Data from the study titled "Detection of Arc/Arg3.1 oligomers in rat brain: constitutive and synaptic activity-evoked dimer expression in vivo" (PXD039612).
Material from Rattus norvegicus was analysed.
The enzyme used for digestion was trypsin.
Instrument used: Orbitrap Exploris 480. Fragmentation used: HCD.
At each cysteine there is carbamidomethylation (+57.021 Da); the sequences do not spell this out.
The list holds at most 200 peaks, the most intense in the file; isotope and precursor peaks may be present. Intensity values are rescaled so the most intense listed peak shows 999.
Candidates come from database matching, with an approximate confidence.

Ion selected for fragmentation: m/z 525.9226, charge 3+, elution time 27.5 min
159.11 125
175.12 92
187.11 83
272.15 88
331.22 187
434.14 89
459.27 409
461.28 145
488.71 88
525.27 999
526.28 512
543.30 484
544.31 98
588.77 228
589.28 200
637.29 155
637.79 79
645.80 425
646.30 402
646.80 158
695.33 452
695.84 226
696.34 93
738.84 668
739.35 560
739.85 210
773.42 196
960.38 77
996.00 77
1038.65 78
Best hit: no reliable match